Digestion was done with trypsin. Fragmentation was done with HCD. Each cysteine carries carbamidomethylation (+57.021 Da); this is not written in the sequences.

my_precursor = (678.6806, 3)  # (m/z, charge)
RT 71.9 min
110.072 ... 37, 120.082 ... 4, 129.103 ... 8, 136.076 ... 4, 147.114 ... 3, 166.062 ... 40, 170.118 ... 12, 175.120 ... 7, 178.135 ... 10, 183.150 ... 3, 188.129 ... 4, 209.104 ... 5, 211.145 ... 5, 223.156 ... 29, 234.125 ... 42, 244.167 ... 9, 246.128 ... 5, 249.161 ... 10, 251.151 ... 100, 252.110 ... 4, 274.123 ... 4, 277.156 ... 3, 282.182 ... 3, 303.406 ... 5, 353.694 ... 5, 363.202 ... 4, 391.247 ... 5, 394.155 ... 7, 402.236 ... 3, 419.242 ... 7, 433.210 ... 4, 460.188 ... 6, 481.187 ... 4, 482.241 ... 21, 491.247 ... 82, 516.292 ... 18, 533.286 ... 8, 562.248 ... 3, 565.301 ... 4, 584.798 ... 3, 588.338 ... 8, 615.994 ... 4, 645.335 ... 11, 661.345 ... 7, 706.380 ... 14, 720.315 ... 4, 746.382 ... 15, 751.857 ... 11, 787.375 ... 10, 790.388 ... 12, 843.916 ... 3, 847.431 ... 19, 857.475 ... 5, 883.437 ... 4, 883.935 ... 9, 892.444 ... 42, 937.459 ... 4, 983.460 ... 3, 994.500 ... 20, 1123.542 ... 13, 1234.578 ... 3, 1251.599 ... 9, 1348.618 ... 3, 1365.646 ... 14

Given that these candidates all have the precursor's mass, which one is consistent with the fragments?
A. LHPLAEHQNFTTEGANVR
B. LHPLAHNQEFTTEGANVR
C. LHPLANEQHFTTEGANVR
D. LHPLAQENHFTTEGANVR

Answer: B
For the b and y ions, the match counts are 11 for A, 14 for B, 11 for C and 11 for D.

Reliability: firm, 99%
Fragment matches:
H immonium	110.072
F immonium	120.082
y(1)	175.120
int. PL-CO	183.150
int. AH	209.104
int. PL	211.145
a(2)	223.156
b(2)	251.151
int. HN	252.110
int. PLA	282.182
int. HPLA	419.242
y(5)	516.292
int. PLAHN	533.286
y(6)	645.335
int. PLAHNQ	661.345
y(7)	746.382
y(13)²⁺	751.857
y(14)²⁺	787.375
y(15)²⁺	843.916
y(8)	847.431
y(16)-H2O²⁺	883.437
y(16)-NH3²⁺	883.935
y(16)²⁺	892.444
y(9)	994.500
y(10)	1123.542
y(11)-NH3	1234.578
y(11)	1251.599
y(12)-NH3	1348.618
y(12)	1365.646